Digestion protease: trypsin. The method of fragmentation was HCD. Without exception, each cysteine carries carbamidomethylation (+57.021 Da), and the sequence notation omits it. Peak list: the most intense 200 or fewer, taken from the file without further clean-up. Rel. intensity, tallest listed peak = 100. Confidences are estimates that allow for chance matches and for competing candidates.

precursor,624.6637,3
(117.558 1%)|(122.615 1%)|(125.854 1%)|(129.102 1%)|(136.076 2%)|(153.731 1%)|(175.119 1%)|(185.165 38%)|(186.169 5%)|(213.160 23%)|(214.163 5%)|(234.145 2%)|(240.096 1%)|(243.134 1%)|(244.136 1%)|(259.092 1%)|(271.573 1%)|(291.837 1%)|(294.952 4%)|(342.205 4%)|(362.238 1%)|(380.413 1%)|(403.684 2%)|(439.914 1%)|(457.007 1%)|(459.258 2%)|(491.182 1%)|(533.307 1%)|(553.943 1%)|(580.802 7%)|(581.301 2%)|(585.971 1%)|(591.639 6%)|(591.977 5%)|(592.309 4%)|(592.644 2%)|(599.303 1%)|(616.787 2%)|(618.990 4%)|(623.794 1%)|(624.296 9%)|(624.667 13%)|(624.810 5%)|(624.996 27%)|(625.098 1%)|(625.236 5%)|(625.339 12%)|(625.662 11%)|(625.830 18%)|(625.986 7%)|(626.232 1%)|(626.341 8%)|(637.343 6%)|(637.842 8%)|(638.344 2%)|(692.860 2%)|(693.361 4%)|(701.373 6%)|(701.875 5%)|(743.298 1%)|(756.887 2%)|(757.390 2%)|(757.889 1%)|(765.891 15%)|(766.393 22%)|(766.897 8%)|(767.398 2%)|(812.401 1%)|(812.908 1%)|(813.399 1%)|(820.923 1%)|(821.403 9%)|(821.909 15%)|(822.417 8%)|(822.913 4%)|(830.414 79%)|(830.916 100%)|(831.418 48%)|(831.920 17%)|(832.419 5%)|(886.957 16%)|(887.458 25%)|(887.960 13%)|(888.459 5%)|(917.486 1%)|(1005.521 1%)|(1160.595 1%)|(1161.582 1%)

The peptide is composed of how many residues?
16 residues long.

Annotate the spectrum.
234.145 y2 +SK; 362.238 y3 +K; 459.258 y8(2+); 1160.595 y10 +NE; 580.802 y10(2+); 637.343 y11(2+) +I; 701.373 y12(2+) +Q; 765.891 y13(2+) +E; 830.414 y14(2+) +E; 553.943 y14(3+); 886.957 y15(2+) +L; 591.639 y15(3+); 213.160 b2 +VL; 342.205 b3 +E; 599.303 b5 +EQ; 129.102 y1-H2O; 692.860 y12-NH3(2+); 756.887 y13-H2O(2+); 821.403 y14-H2O(2+); 821.909 y14-NH3(2+); 185.165 a2; 618.990 precursor-NH3(3+); 624.667 precursor(3+); 243.134 internal LE; 259.092 internal EE; 186.169 a2 M+1; 214.163 b2 M+1; 581.301 y10(2+) M+1; 591.977 y15(3+) M+1; 592.309 y15(3+) M+2; 592.644 y15(3+) M+3; 624.996 precursor(3+) M+1; 637.842 y11(2+) M+1; 638.344 y11(2+) M+2; 701.875 y12(2+) M+1; 757.390 y13-H2O(2+) M+1; 757.889 y13-H2O(2+) M+2; 766.393 y13(2+) M+1; 766.897 y13(2+) M+2; 767.398 y13(2+) M+3; 822.417 y14-NH3(2+) M+1; 822.913 y14-NH3(2+) M+2; 830.916 y14(2+) M+1; 831.418 y14(2+) M+2; 831.920 y14(2+) M+3; 887.458 y15(2+) M+1; 887.960 y15(2+) M+2; 888.459 y15(2+) M+3

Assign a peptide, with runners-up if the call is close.
VLEEQINEGEQQLKSK
Probability: 0.99